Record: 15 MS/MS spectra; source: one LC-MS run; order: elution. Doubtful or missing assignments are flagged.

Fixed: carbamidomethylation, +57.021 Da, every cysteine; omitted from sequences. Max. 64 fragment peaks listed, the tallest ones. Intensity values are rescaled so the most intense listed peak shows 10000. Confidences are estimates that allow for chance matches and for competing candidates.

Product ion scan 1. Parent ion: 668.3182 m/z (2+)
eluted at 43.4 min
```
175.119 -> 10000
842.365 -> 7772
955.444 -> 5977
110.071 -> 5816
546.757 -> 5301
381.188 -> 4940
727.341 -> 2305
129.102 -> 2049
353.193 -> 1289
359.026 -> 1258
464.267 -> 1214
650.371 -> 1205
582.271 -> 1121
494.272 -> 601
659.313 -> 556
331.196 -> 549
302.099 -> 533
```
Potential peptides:
#1 ATAHIDSAGYSSR	high
What each peak is:
```
175.119 -> 10000 <y(1)>
842.365 -> 7772 <y(8)>
955.444 -> 5977 <y(9)>
110.071 -> 5816 <imm(H)>
546.757 -> 5301 <y(10)(2+)>
381.188 -> 4940 <b(4)>
727.341 -> 2305 <y(7)>
129.102 -> 2049 <n/a>
353.193 -> 1289 <a(4)>
359.026 -> 1258 <n/a>
464.267 -> 1214 <n/a>
650.371 -> 1205 <n/a>
582.271 -> 1121 <y(11)(2+)>
494.272 -> 601 <b(5)>
659.313 -> 556 <prec-H2O(2+)>
331.196 -> 549 <n/a>
302.099 -> 533 <n/a>
```

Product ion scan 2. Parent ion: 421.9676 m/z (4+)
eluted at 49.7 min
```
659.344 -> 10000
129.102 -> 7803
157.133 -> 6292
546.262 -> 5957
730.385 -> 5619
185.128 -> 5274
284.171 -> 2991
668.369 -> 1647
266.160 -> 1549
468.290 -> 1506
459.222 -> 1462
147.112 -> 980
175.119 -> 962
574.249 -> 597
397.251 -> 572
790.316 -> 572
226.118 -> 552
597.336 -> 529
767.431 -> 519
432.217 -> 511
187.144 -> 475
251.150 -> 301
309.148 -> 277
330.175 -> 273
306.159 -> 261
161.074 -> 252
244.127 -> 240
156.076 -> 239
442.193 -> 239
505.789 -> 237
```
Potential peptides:
#1 KAGSDDTDKVAEAIHK	high
What each peak is:
```
659.344 -> 10000 <n/a>
129.102 -> 7803 <y(1)-H2O>
157.133 -> 6292 <n/a>
546.262 -> 5957 <n/a>
730.385 -> 5619 <n/a>
185.128 -> 5274 <n/a>
284.171 -> 2991 <y(2)>
668.369 -> 1647 <y(6)>
266.160 -> 1549 <y(2)-H2O>
468.290 -> 1506 <y(4)>
459.222 -> 1462 <b(5)>
147.112 -> 980 <y(1)>
175.119 -> 962 <n/a>
574.249 -> 597 <b(6)>
397.251 -> 572 <y(3)>
790.316 -> 572 <b(8)>
226.118 -> 552 <n/a>
597.336 -> 529 <y(5)>
767.431 -> 519 <y(7)>
432.217 -> 511 <n/a>
187.144 -> 475 <n/a>
251.150 -> 301 <n/a>
309.148 -> 277 <n/a>
330.175 -> 273 <n/a>
306.159 -> 261 <n/a>
161.074 -> 252 <n/a>
244.127 -> 240 <n/a>
156.076 -> 239 <n/a>
442.193 -> 239 <b(5)-NH3>
505.789 -> 237 <y(9)(2+)>
```

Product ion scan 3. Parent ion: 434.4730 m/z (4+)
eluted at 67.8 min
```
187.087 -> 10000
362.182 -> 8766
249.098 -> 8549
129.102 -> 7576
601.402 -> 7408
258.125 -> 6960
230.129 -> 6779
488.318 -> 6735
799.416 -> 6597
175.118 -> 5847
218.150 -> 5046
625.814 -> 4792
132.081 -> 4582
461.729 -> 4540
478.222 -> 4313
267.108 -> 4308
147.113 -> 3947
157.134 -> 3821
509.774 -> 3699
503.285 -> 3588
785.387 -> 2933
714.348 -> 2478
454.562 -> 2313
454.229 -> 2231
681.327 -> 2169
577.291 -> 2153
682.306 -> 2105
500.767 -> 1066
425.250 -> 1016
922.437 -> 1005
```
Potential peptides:
#1 AWVQGTAVHAHVSTDR	high
What each peak is:
```
187.087 -> 10000 <n/a>
362.182 -> 8766 <n/a>
249.098 -> 8549 <n/a>
129.102 -> 7576 <n/a>
601.402 -> 7408 <n/a>
258.125 -> 6960 <b(2)>
230.129 -> 6779 <a(2)>
488.318 -> 6735 <n/a>
799.416 -> 6597 <n/a>
175.118 -> 5847 <y(1)>
218.150 -> 5046 <n/a>
625.814 -> 4792 <y(12)(2+)>
132.081 -> 4582 <n/a>
461.729 -> 4540 <y(8)(2+)>
478.222 -> 4313 <y(4)>
267.108 -> 4308 <n/a>
147.113 -> 3947 <n/a>
157.134 -> 3821 <n/a>
509.774 -> 3699 <n/a>
503.285 -> 3588 <n/a>
785.387 -> 2933 <y(7)>
714.348 -> 2478 <b(7)>
454.562 -> 2313 <n/a>
454.229 -> 2231 <n/a>
681.327 -> 2169 <y(13)-NH3(2+)>
577.291 -> 2153 <y(5)>
682.306 -> 2105 <n/a>
500.767 -> 1066 <n/a>
425.250 -> 1016 <n/a>
922.437 -> 1005 <y(8)>
```

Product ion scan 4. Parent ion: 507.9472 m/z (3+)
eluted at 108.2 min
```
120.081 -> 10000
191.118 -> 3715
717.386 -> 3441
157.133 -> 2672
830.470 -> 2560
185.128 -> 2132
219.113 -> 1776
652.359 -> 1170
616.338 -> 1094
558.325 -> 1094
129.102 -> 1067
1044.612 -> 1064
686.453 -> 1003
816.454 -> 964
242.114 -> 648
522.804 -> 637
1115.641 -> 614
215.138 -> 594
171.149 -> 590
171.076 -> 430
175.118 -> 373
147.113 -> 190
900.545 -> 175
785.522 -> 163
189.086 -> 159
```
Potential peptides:
#1 FASTAGSDVAQVLKK	high
What each peak is:
```
120.081 -> 10000 <imm(F)>
191.118 -> 3715 <a(2)>
717.386 -> 3441 <n/a>
157.133 -> 2672 <n/a>
830.470 -> 2560 <n/a>
185.128 -> 2132 <n/a>
219.113 -> 1776 <b(2)>
652.359 -> 1170 <y(13)(2+)>
616.338 -> 1094 <n/a>
558.325 -> 1094 <y(11)(2+)>
129.102 -> 1067 <y(1)-H2O>
1044.612 -> 1064 <y(10)>
686.453 -> 1003 <y(6)>
816.454 -> 964 <n/a>
242.114 -> 648 <n/a>
522.804 -> 637 <y(10)(2+)>
1115.641 -> 614 <y(11)>
215.138 -> 594 <n/a>
171.149 -> 590 <n/a>
171.076 -> 430 <int(ST-H2O)>
175.118 -> 373 <n/a>
147.113 -> 190 <y(1)>
900.545 -> 175 <y(8)>
785.522 -> 163 <y(7)>
189.086 -> 159 <int(ST)>
```

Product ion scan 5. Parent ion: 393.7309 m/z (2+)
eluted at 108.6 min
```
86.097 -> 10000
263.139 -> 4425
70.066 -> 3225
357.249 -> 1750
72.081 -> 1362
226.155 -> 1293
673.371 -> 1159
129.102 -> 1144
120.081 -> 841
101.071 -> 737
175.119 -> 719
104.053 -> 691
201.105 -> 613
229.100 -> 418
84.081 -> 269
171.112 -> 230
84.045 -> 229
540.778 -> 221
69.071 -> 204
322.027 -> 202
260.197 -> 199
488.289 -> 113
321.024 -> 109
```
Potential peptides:
#1 IGQMPKL	medium
#2 LGQMPKL	very low
I/L variants: identical fragment masses.
What each peak is, assuming the first:
```
86.097 -> 10000 <imm(L/I)>
263.139 -> 4425 <n/a>
70.066 -> 3225 <imm(P)>
357.249 -> 1750 <y(3)>
72.081 -> 1362 <n/a>
226.155 -> 1293 <int(PK)>
673.371 -> 1159 <y(6)>
129.102 -> 1144 <n/a>
120.081 -> 841 <n/a>
101.071 -> 737 <imm(Q)>
175.119 -> 719 <n/a>
104.053 -> 691 <imm(M)>
201.105 -> 613 <int(MP-CO)>
229.100 -> 418 <int(MP)>
84.081 -> 269 <imm(K-NH3)>
171.112 -> 230 <b(2)>
84.045 -> 229 <imm(Q-NH3)>
540.778 -> 221 <n/a>
69.071 -> 204 <n/a>
322.027 -> 202 <n/a>
260.197 -> 199 <y(2)>
488.289 -> 113 <y(4)>
321.024 -> 109 <n/a>
```

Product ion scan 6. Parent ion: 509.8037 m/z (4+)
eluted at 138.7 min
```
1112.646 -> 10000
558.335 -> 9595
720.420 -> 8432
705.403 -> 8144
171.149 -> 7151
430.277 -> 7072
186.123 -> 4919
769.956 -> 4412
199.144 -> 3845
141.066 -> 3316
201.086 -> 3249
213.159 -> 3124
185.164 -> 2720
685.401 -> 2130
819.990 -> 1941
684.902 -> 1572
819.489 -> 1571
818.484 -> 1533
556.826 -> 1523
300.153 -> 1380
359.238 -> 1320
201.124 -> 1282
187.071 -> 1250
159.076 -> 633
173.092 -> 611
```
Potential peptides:
#1 ADLVVVAAGKPGLVKGEWVK	fairly high
What each peak is:
```
1112.646 -> 10000 <y(10)>
558.335 -> 9595 <n/a>
720.420 -> 8432 <y(14)(2+)>
705.403 -> 8144 <n/a>
171.149 -> 7151 <n/a>
430.277 -> 7072 <n/a>
186.123 -> 4919 <n/a>
769.956 -> 4412 <y(15)(2+)>
199.144 -> 3845 <n/a>
141.066 -> 3316 <n/a>
201.086 -> 3249 <n/a>
213.159 -> 3124 <n/a>
185.164 -> 2720 <n/a>
685.401 -> 2130 <y(13)(2+) 13C>
819.990 -> 1941 <y(16)(2+) 13C>
684.902 -> 1572 <y(13)(2+)>
819.489 -> 1571 <y(16)(2+)>
818.484 -> 1533 <n/a>
556.826 -> 1523 <y(10)(2+)>
300.153 -> 1380 <b(3)>
359.238 -> 1320 <n/a>
201.124 -> 1282 <n/a>
187.071 -> 1250 <b(2)>
159.076 -> 633 <a(2)>
173.092 -> 611 <n/a>
```
Further peaks fit a co-eluting peptide: EALFQAALR (2+), giving b(2) (201.086), y(3) (359.238), y(4) (430.277), y(5) (558.335), y(6) (705.403), y(7) (818.484)

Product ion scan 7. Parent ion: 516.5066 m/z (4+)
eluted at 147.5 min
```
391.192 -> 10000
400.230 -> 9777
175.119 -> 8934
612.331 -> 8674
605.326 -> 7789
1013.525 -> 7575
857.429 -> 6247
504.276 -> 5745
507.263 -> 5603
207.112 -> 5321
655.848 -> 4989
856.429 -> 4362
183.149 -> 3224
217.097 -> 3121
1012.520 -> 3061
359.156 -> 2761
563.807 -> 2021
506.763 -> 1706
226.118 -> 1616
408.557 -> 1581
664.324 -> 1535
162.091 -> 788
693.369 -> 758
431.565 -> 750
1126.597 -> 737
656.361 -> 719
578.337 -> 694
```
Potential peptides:
#1 DKDPETGRDLLSMTLTDR	fairly high
What each peak is:
```
391.192 -> 10000 <y(3)>
400.230 -> 9777 <n/a>
175.119 -> 8934 <y(1)>
612.331 -> 8674 <n/a>
605.326 -> 7789 <y(5)>
1013.525 -> 7575 <n/a>
857.429 -> 6247 <n/a>
504.276 -> 5745 <y(4)>
507.263 -> 5603 <n/a>
207.112 -> 5321 <n/a>
655.848 -> 4989 <n/a>
856.429 -> 4362 <n/a>
183.149 -> 3224 <n/a>
217.097 -> 3121 <n/a>
1012.520 -> 3061 <n/a>
359.156 -> 2761 <b(3)>
563.807 -> 2021 <n/a>
506.763 -> 1706 <n/a>
226.118 -> 1616 <b(2)-H2O>
408.557 -> 1581 <n/a>
664.324 -> 1535 <b(12)(2+)>
162.091 -> 788 <n/a>
693.369 -> 758 <n/a>
431.565 -> 750 <n/a>
1126.597 -> 737 <n/a>
656.361 -> 719 <n/a>
578.337 -> 694 <n/a>
```
Further peaks fit a co-eluting peptide: FSSPLGVYDFQKR (3+), giving y(4) (578.337), y(5) (693.369), y(6) (856.429), y(8) (1012.520)

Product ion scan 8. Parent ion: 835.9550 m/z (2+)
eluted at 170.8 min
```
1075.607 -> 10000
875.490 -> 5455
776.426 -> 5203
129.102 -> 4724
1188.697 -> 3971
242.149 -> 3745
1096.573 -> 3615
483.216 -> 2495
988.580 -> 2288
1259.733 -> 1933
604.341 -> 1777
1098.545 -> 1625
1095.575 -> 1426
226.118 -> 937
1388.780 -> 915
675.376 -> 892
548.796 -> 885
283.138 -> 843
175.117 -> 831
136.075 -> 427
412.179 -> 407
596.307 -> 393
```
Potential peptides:
#1 GPQEAISLVTAGSTLAR	high
What each peak is:
```
1075.607 -> 10000 <y(11)>
875.490 -> 5455 <y(9)>
776.426 -> 5203 <y(8)>
129.102 -> 4724 <n/a>
1188.697 -> 3971 <y(12)>
242.149 -> 3745 <n/a>
1096.573 -> 3615 <n/a>
483.216 -> 2495 <b(5)>
988.580 -> 2288 <y(10)>
1259.733 -> 1933 <y(13)>
604.341 -> 1777 <y(6)>
1098.545 -> 1625 <n/a>
1095.575 -> 1426 <n/a>
226.118 -> 937 <int(PQ)>
1388.780 -> 915 <y(14)>
675.376 -> 892 <y(7)>
548.796 -> 885 <n/a>
283.138 -> 843 <b(3)>
175.117 -> 831 <y(1)>
136.075 -> 427 <n/a>
412.179 -> 407 <b(4)>
596.307 -> 393 <b(6)>
```

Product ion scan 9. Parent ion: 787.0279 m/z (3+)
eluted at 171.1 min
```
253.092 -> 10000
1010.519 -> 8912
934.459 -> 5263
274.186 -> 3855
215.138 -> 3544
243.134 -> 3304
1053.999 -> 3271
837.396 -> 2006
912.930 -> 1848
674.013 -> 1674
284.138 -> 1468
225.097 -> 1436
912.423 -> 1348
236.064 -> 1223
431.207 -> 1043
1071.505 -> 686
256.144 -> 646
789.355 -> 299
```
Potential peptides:
#1 DHPWFVACQFHPEFTSTPR	fairly high
What each peak is:
```
253.092 -> 10000 <b(2)>
1010.519 -> 8912 <n/a>
934.459 -> 5263 <y(8)>
274.186 -> 3855 <n/a>
215.138 -> 3544 <n/a>
243.134 -> 3304 <n/a>
1053.999 -> 3271 <y(17)(2+)>
837.396 -> 2006 <y(7)>
912.930 -> 1848 <y(15)(2+) 13C>
674.013 -> 1674 <n/a>
284.138 -> 1468 <int(PW)>
225.097 -> 1436 <a(2)>
912.423 -> 1348 <y(15)(2+)>
236.064 -> 1223 <n/a>
431.207 -> 1043 <int(PWF)>
1071.505 -> 686 <y(9)>
256.144 -> 646 <int(PW-CO)>
789.355 -> 299 <y(13)(2+)>
```

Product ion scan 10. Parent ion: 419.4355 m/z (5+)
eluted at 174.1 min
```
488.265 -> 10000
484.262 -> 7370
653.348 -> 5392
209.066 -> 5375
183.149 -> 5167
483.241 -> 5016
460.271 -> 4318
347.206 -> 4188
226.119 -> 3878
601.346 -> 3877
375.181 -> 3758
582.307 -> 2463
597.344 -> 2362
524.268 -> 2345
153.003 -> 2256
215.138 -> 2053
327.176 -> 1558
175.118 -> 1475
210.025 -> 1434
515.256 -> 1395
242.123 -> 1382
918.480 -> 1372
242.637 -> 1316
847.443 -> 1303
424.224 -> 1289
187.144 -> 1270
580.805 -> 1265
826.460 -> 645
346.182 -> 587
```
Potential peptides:
#1 RSMILPQMVGLTIAVHNGR	high
What each peak is:
```
488.265 -> 10000 <b(4)>
484.262 -> 7370 <n/a>
653.348 -> 5392 <y(6)>
209.066 -> 5375 <n/a>
183.149 -> 5167 <n/a>
483.241 -> 5016 <y(4)>
460.271 -> 4318 <a(4)>
347.206 -> 4188 <n/a>
226.119 -> 3878 <int(PQ)>
601.346 -> 3877 <b(5)>
375.181 -> 3758 <b(3)>
582.307 -> 2463 <y(5)>
597.344 -> 2362 <n/a>
524.268 -> 2345 <n/a>
153.003 -> 2256 <n/a>
215.138 -> 2053 <int(LT)>
327.176 -> 1558 <y(6)(2+)>
175.118 -> 1475 <y(1)>
210.025 -> 1434 <n/a>
515.256 -> 1395 <n/a>
242.123 -> 1382 <y(4)(2+)>
918.480 -> 1372 <n/a>
242.637 -> 1316 <n/a>
847.443 -> 1303 <n/a>
424.224 -> 1289 <n/a>
187.144 -> 1270 <int(LT-CO)>
580.805 -> 1265 <n/a>
826.460 -> 645 <b(7)>
346.182 -> 587 <y(3)>
```

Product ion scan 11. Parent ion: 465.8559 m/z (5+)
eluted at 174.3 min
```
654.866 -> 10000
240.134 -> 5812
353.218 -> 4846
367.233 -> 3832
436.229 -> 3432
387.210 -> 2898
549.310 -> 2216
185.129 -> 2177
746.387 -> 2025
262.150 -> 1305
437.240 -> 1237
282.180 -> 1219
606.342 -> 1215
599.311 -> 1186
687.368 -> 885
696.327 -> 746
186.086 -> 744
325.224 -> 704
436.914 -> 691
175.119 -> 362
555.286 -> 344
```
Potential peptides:
#1 HGLAGLLMSHPPLEDRIEALR	fairly high
What each peak is:
```
654.866 -> 10000 <y(11)(2+)>
240.134 -> 5812 <n/a>
353.218 -> 4846 <n/a>
367.233 -> 3832 <n/a>
436.229 -> 3432 <b(5)>
387.210 -> 2898 <n/a>
549.310 -> 2216 <b(6)>
185.129 -> 2177 <n/a>
746.387 -> 2025 <n/a>
262.150 -> 1305 <n/a>
437.240 -> 1237 <int(PPLE)>
282.180 -> 1219 <n/a>
606.342 -> 1215 <y(10)(2+)>
599.311 -> 1186 <n/a>
687.368 -> 885 <n/a>
696.327 -> 746 <n/a>
186.086 -> 744 <n/a>
325.224 -> 704 <n/a>
436.914 -> 691 <y(11)(3+)>
175.119 -> 362 <y(1)>
555.286 -> 344 <y(14)(3+)>
```

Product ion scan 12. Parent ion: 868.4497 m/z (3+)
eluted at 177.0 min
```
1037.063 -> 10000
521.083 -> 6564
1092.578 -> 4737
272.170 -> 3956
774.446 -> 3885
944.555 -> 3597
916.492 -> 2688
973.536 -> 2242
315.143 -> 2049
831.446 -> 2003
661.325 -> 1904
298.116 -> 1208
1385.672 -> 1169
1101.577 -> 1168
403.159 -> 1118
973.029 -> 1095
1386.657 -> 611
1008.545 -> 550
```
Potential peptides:
#1 SEWQGALGIHTHDNLGLALSNTLR	fairly high
What each peak is:
```
1037.063 -> 10000 <y(20)(2+)>
521.083 -> 6564 <n/a>
1092.578 -> 4737 <y(21)-NH3(2+)>
272.170 -> 3956 <n/a>
774.446 -> 3885 <y(7)>
944.555 -> 3597 <y(9)>
916.492 -> 2688 <y(17)(2+)>
973.536 -> 2242 <y(18)(2+) 13C>
315.143 -> 2049 <int(WQ)>
831.446 -> 2003 <y(15)(2+)>
661.325 -> 1904 <n/a>
298.116 -> 1208 <n/a>
1385.672 -> 1169 <n/a>
1101.577 -> 1168 <n/a>
403.159 -> 1118 <b(3)>
973.029 -> 1095 <y(18)(2+)>
1386.657 -> 611 <n/a>
1008.545 -> 550 <y(19)(2+)>
```

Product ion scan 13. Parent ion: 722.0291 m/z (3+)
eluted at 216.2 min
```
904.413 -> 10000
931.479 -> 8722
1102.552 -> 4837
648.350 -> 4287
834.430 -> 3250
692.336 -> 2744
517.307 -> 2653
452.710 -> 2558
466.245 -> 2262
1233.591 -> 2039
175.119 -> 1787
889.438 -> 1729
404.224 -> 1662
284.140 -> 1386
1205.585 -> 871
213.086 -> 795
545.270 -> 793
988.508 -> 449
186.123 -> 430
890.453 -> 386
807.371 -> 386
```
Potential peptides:
#1 LFDRIDEVNMPWMLAASR	high
What each peak is:
```
904.413 -> 10000 <n/a>
931.479 -> 8722 <y(8)>
1102.552 -> 4837 <b(9)>
648.350 -> 4287 <y(6)>
834.430 -> 3250 <y(7)>
692.336 -> 2744 <n/a>
517.307 -> 2653 <y(5)>
452.710 -> 2558 <n/a>
466.245 -> 2262 <y(8)(2+)>
1233.591 -> 2039 <b(10)>
175.119 -> 1787 <y(1)>
889.438 -> 1729 <b(7)>
404.224 -> 1662 <y(4)>
284.140 -> 1386 <int(PW)>
1205.585 -> 871 <n/a>
213.086 -> 795 <n/a>
545.270 -> 793 <n/a>
988.508 -> 449 <b(8)>
186.123 -> 430 <n/a>
890.453 -> 386 <n/a>
807.371 -> 386 <n/a>
```

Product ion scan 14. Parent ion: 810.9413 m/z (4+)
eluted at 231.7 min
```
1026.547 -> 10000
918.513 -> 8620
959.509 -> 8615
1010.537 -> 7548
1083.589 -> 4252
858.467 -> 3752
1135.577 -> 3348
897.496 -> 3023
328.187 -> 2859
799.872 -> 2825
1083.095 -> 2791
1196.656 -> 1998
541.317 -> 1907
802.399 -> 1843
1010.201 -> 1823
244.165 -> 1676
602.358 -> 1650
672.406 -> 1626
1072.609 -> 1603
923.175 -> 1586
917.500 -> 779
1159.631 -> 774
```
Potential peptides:
#1 IVDFGAFVNILPGKDGLVHISMLSDARVEK	fairly high
What each peak is:
```
1026.547 -> 10000 <y(19)(2+)>
918.513 -> 8620 <n/a>
959.509 -> 8615 <n/a>
1010.537 -> 7548 <n/a>
1083.589 -> 4252 <y(20)(2+) 13C>
858.467 -> 3752 <n/a>
1135.577 -> 3348 <y(10)>
897.496 -> 3023 <n/a>
328.187 -> 2859 <b(3)>
799.872 -> 2825 <n/a>
1083.095 -> 2791 <y(20)(2+)>
1196.656 -> 1998 <y(22)(2+)>
541.317 -> 1907 <n/a>
802.399 -> 1843 <n/a>
1010.201 -> 1823 <y(28)(3+)>
244.165 -> 1676 <n/a>
602.358 -> 1650 <y(5)>
672.406 -> 1626 <n/a>
1072.609 -> 1603 <n/a>
923.175 -> 1586 <n/a>
917.500 -> 779 <y(8)>
1159.631 -> 774 <n/a>
```

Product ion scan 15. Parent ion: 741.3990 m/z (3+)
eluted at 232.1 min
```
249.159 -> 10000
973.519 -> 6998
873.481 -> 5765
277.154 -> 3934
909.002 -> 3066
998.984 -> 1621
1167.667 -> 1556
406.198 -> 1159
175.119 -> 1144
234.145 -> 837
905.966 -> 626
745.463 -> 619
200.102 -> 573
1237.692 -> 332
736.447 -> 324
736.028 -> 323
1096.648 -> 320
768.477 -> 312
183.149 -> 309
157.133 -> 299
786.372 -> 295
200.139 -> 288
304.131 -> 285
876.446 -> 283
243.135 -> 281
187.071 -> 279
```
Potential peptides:
#1 YLEAPEYRGWVIGVLLESK	low
What each peak is:
```
249.159 -> 10000 <a(2)>
973.519 -> 6998 <y(17)(2+)>
873.481 -> 5765 <y(15)(2+)>
277.154 -> 3934 <b(2)>
909.002 -> 3066 <y(16)(2+)>
998.984 -> 1621 <n/a>
1167.667 -> 1556 <n/a>
406.198 -> 1159 <b(3)>
175.119 -> 1144 <n/a>
234.145 -> 837 <y(2)>
905.966 -> 626 <n/a>
745.463 -> 619 <n/a>
200.102 -> 573 <n/a>
1237.692 -> 332 <n/a>
736.447 -> 324 <n/a>
736.028 -> 323 <n/a>
1096.648 -> 320 <n/a>
768.477 -> 312 <n/a>
183.149 -> 309 <n/a>
157.133 -> 299 <n/a>
786.372 -> 295 <n/a>
200.139 -> 288 <n/a>
304.131 -> 285 <n/a>
876.446 -> 283 <n/a>
243.135 -> 281 <int(LE)>
187.071 -> 279 <n/a>
```

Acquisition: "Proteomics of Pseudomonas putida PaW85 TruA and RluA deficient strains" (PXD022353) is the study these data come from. The sample analysed here came from Pseudomonas putida KT2440. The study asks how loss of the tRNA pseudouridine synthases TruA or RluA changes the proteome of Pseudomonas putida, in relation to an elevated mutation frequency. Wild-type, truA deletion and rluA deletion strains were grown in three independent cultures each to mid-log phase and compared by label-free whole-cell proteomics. The sample: strain: PaW85 (KT2440 isogenic); material: whole cells; genotype: wild type; medium: M9 glucose + casamino acids; time: mid-log phase. Cleaved with trypsin. Which instrument? LTQ Orbitrap XL.